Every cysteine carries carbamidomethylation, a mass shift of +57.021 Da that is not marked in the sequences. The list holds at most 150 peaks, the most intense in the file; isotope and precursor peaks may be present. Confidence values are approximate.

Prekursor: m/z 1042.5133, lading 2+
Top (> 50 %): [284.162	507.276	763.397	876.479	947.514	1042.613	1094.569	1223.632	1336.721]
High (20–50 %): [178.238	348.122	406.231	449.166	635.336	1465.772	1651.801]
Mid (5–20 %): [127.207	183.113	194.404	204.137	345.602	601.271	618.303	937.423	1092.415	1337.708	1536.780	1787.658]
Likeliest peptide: VTTMDAELEFAIQQTTTGK - 0.99
Modifications: none
Theoretical neutral mass: 2083.0143 Da
Explained intensity: 76%
Backbone bonds with an ion: 13 of 18
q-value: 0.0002
Neutral mass: 2083.012 Da
Identified fragments:
204.137	y2
406.231	y4
507.276	y5
635.336	y6
763.397	y7
876.479	y8
947.514	y9
1094.569	y10
1223.632	y11
1336.721	y12
1465.772	y13
1536.780	y14
1651.801	y15
618.303	y6-NH3
183.113	b2-H2O
284.162	b3-H2O
601.271	b6-H2O
348.122	int(TMD)

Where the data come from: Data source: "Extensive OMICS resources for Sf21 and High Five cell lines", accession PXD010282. The study's record names Spodoptera frugiperda and Trichoplusia ni. The sample: strain: High Five; material: cells; extract: tryptic peptides, high pH reversed-phase prefractionated; method: MaxQuant Andromeda peak list, HCD FTMS. The protease used was trypsin. Multiply charged fragments may be listed at their singly charged m/z, since the data were charge-deconvoluted.